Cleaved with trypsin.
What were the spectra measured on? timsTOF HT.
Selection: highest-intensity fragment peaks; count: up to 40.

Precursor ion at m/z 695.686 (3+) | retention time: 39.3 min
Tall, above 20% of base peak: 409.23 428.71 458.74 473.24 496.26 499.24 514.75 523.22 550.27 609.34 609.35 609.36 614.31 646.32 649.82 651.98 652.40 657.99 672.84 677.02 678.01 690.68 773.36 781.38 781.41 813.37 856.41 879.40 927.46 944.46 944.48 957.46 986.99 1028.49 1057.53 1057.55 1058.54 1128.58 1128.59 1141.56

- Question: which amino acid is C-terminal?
  Arginine [R].

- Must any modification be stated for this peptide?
  Yes - carbamidomethylation on C13.

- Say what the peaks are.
  * 856.41 = y7
* 957.46 = y8
* 944.46 = b9
* 496.26 = y4
* 1057.55 = b10
* 1028.49 = y9
* 657.99 = y18³⁺
* 514.75 = y9²⁺
* 409.23 = y3
* 781.41 = b8
* 781.38 = y14²⁺
* 428.71 = y7²⁺
* 1141.56 = y10
* 1128.59 = b11
* 609.35 = y5
* 614.31 = y17³⁺

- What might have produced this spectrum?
  * IMAAHGLSYIATC[+57.0215]SISHPR (almost certain)